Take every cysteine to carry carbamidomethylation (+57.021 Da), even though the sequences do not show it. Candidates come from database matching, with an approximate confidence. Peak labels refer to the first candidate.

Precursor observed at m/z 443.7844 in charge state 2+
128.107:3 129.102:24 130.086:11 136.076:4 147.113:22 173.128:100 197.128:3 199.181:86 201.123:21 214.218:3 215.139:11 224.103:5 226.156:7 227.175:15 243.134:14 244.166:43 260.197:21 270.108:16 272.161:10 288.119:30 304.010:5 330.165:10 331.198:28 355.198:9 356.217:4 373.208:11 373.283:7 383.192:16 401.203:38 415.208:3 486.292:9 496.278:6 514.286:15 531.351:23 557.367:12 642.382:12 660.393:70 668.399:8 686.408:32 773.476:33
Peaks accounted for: 147.113 is y1 | 260.197 is y2 | 373.283 is y3 | 531.351 is y5 | 660.393 is y6 | 773.476 is y7 | 227.175 is b2 | 356.217 is b3 | 514.286 is b5 | 129.102 is y1-H2O | 130.086 is y1-NH3 | 642.382 is y6-H2O | 496.278 is b5-H2O | 199.181 is a2 | 486.292 is a5 | 215.139 is int. IE-CO | 243.134 is int. IE | 270.108 is int. ESA-H2O | 272.161 is int. SAL | 288.119 is int. ESA | 330.165 is int. IES | 401.203 is int. IESA
Putative IDs:
1) IIESALIK | confident, 99%
Modifications: none
Formula: C41H75N9O12
Precursor error: +0.8 ppm
Matched intensity: 61%
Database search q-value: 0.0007
Neutral mass: 885.554 Da

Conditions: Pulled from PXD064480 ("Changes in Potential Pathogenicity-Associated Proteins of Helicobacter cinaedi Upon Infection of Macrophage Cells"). Species sampled: Helicobacter cinaedi CCUG 18818 = ATCC BAA-847. The sample: strain: ATCC BAA-847. Digestion: trypsin. Run on Q Exactive HF.